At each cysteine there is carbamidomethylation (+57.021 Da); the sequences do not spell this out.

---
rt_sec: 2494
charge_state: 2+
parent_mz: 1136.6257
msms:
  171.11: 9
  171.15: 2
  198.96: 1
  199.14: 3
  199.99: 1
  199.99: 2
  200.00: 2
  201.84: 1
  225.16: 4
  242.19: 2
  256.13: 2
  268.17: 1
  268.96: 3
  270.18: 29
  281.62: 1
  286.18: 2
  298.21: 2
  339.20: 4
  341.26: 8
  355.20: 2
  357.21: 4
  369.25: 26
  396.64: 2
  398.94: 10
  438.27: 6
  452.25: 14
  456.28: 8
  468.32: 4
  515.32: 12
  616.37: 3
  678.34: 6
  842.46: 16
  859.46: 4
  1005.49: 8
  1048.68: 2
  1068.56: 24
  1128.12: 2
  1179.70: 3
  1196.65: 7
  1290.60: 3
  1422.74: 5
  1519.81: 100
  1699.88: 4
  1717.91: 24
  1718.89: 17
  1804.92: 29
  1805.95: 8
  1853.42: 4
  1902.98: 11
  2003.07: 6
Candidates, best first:
- VAVVVSPTPPEKPEPETPSAIK	very high, 99%
Formula: C103H170N24O33
Explained intensity: 71%
Protein match: SPOR domain-containing protein (FUT82_03105, A0AAE6IRM6)
Residues the ladder does not order: V1-A2, P7-T8, P10-E11, P13-E14, P15-E16, P18-K22
Explained peaks: 1519.81 is y14; 270.18 is b3; 369.25 is b4; 1717.91 is y16; 1068.56 is y10; 842.46 is y8; 452.25 is int PPEK; 515.32 is y5; 171.11 is b2; 341.26 is a4; 1196.65 is y11; 678.34 is int PPEKPE; 2003.07 is y19; 1422.74 is y13; 468.32 is b5; 859.46 is y16++; 1699.88 is y16-H2O; 616.37 is y6; 199.14 is int VV; 1128.12 is prec-NH3++; 286.18 is int VVS; 298.21 is int VVV; 171.15 is int VV-CO; 355.20 is int PEK; 256.13 is int PSA; 242.19 is a3; 268.17 is int VVS-H2O

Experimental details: The sample: organism: Treponema phagedenis; material: cell pellet. Proteins were subjected to digestion with trypsin. Measurements were performed with Q Exactive as the instrument.